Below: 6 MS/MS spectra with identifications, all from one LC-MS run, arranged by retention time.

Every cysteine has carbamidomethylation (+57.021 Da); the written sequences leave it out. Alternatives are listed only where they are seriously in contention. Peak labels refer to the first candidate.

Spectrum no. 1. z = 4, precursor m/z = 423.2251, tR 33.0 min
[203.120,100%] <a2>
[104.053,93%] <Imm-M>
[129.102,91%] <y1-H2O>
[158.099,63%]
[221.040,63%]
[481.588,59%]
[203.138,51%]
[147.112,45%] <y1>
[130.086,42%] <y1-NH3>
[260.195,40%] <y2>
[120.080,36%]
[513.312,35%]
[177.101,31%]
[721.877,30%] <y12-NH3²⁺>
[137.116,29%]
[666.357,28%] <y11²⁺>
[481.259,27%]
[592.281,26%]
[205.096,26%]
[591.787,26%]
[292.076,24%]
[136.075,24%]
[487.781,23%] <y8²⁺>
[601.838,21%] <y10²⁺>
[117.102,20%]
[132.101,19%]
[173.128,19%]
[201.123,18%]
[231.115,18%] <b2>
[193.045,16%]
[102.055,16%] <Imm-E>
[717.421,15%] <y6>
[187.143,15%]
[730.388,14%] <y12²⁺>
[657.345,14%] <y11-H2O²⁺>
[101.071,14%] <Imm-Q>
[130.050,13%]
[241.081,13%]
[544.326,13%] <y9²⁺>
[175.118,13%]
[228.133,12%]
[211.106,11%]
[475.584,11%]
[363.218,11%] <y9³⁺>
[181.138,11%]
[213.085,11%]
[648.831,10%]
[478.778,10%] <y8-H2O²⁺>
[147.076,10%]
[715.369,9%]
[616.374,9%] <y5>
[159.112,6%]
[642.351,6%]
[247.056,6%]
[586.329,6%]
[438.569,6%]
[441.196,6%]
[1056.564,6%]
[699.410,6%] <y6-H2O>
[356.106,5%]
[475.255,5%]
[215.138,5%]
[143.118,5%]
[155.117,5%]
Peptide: MVQEDLEKTRAELK
Posterior probability: 0.99

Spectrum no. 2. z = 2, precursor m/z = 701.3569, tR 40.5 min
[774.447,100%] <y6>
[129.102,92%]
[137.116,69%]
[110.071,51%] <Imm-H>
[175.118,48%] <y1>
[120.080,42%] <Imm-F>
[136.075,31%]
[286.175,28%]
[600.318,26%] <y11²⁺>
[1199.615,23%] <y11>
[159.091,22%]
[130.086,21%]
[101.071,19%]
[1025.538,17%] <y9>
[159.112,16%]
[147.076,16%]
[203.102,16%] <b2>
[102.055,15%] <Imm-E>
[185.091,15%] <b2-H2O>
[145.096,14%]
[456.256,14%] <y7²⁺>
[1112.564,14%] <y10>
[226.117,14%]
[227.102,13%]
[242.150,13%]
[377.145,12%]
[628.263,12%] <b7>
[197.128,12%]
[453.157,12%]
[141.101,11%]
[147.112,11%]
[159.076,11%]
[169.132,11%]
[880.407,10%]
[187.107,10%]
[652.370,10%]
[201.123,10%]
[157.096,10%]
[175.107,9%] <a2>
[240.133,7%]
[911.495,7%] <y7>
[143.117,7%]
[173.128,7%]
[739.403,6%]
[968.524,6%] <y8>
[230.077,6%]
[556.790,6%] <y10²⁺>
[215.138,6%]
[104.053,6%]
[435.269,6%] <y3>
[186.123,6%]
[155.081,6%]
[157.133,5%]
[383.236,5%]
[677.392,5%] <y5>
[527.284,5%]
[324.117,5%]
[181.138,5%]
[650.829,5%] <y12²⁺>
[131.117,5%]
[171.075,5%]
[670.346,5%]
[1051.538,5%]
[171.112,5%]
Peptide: TTSSGGHPLEFLR
Posterior probability: 0.99

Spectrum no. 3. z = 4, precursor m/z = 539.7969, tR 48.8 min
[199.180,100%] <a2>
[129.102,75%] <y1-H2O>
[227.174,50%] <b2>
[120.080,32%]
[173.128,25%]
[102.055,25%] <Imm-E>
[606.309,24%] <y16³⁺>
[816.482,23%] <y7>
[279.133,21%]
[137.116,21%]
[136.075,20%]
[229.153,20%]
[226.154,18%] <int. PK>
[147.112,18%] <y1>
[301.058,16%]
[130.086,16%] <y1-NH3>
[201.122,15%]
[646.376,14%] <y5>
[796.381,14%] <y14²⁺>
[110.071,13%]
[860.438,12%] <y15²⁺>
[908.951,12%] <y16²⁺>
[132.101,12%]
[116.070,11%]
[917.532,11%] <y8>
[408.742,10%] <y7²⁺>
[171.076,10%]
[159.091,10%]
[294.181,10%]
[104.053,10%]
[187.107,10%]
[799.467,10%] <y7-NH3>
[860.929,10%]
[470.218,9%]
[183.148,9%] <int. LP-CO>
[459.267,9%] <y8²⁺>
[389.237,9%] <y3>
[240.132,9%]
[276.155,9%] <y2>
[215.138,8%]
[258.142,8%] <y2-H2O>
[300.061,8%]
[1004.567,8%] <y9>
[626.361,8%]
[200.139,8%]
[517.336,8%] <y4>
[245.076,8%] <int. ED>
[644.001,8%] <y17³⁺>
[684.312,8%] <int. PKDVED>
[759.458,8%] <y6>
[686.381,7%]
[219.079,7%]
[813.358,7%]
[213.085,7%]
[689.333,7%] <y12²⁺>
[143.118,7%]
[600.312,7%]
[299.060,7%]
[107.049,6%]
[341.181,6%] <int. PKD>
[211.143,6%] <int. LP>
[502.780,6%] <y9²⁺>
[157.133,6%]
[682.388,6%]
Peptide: ILLPKDVEDESTGLEKIEK
Posterior probability: 0.99

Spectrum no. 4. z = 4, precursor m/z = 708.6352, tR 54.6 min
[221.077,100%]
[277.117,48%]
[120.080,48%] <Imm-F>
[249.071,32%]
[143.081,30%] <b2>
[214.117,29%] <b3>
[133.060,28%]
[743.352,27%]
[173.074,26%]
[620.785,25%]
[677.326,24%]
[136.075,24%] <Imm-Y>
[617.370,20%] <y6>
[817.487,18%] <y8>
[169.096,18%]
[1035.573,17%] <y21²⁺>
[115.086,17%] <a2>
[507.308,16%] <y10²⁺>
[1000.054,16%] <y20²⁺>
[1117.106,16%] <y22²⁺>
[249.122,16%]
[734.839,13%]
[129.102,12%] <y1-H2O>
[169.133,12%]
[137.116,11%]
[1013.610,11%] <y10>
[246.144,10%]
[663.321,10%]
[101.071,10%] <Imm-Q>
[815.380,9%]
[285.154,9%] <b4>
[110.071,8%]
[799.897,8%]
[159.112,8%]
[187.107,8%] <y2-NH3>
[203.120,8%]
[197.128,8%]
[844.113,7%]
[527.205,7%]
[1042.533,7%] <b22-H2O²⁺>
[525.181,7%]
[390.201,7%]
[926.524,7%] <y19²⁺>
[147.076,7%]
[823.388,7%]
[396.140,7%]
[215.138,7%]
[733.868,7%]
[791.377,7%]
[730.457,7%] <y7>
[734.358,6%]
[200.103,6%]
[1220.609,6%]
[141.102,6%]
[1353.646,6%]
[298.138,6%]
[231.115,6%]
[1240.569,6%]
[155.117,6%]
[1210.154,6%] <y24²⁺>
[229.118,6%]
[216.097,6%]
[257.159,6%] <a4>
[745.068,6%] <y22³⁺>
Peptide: AAAAQSVYAFSARPLAGGEPVSLGSLRGK
Posterior probability: 0.90

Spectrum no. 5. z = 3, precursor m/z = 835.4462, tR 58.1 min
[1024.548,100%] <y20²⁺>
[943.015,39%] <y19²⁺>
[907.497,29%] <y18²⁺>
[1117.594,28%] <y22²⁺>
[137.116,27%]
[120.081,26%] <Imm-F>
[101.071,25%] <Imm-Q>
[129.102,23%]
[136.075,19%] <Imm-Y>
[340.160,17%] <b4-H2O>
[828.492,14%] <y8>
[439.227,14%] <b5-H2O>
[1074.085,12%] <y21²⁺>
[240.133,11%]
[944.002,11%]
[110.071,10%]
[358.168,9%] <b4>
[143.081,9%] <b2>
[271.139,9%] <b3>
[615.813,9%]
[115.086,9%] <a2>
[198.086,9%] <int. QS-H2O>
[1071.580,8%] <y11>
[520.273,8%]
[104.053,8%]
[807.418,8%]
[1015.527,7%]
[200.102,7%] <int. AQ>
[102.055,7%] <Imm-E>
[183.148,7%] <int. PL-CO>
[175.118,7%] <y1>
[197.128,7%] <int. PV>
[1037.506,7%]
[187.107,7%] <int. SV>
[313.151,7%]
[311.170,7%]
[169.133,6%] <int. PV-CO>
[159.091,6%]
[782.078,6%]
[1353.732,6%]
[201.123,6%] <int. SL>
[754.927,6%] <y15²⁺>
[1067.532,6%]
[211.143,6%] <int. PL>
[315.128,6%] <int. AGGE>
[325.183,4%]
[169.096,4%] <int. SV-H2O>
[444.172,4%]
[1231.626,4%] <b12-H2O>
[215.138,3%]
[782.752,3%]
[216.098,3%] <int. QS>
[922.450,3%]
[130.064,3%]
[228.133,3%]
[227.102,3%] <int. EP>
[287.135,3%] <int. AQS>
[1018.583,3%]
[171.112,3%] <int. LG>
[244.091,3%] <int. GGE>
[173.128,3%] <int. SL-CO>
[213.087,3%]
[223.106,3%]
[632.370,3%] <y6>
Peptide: AAQSVYAFSARPLAGGEPVSLGSLR
Posterior probability: 0.90

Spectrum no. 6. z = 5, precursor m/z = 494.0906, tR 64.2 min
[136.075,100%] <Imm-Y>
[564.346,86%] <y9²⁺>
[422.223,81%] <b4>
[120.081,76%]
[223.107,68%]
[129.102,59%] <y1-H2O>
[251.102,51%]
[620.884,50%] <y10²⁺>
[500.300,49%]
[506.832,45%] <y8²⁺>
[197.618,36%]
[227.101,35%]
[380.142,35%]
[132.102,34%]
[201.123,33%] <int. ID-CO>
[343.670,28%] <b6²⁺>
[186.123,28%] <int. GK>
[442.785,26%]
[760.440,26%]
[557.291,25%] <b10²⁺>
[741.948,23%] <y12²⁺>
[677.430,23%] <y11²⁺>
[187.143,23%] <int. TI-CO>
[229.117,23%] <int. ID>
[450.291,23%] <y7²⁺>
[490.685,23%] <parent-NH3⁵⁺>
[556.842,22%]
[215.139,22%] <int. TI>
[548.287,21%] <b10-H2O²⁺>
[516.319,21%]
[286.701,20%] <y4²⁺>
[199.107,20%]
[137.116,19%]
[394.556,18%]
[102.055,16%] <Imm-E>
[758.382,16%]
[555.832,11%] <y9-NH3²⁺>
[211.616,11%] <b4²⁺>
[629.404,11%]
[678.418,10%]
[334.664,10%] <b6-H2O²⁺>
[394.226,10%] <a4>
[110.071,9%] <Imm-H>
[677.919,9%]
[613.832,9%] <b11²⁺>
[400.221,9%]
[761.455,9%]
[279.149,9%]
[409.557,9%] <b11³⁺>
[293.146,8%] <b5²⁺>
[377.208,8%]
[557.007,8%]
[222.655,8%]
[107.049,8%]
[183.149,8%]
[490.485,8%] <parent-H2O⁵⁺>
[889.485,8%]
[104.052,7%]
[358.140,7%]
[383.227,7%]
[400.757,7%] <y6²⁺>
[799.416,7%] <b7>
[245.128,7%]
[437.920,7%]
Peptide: ARGHYTIGKEIIDLVLDRIRK
Posterior probability: 0.99

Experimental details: Derived from Homo sapiens. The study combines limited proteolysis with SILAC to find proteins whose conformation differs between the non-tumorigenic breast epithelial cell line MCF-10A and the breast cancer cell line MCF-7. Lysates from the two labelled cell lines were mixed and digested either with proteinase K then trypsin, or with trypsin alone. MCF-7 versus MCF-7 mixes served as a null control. Fragmented by HCD.